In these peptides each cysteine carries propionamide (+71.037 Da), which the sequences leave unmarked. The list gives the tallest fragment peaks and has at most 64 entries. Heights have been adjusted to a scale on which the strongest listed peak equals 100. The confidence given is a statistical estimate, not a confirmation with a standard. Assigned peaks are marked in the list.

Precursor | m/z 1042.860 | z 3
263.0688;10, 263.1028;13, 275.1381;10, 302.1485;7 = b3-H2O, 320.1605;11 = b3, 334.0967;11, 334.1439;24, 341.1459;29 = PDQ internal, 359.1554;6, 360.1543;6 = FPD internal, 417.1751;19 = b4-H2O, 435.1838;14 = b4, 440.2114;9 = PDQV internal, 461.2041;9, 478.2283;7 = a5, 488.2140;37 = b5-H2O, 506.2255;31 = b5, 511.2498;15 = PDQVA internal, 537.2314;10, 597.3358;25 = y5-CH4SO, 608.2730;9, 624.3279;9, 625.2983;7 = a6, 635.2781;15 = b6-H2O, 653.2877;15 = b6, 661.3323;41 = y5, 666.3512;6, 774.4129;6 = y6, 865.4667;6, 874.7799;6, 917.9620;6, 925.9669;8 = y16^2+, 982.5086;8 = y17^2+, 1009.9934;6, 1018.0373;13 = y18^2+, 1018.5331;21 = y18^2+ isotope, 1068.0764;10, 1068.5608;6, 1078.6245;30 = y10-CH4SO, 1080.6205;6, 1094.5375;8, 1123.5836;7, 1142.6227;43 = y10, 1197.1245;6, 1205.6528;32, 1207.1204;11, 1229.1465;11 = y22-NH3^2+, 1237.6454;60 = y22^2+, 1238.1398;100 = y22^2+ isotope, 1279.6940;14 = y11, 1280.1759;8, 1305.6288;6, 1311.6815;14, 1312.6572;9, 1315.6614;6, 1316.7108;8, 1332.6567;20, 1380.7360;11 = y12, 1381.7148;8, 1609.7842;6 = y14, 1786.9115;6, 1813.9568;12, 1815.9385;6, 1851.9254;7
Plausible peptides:
1. TAFDAFPDQVAIQLNDTHPSLAIPELM(ox)R | 0.90
Modified residues: oxidation on M27; Formula: C139H216N36O44S; Calculated mass: 3125.5492 Da; Intensity explained: 65%; Bonds covered: 13 of 27; Source protein: Glycogen phosphorylase, liver form (PYGL, Q0VCM4); Protein positions: 325-352; Precursor neutral mass: 3125.558 Da; Stretches of unproven order: T1-F3, P7-V10, Q13-L14, N15-D16, P19-A22, P24-R28

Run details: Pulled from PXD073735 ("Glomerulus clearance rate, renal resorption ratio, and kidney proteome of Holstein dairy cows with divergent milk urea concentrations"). Derived from Bos taurus. Conditions of this sample: strain: German Holstein; material: kidney cortex and medulla; medium: total mixed ration, 15% crude protein. Enzyme used for proteolysis: trypsin. Recorded on Q Exactive HF.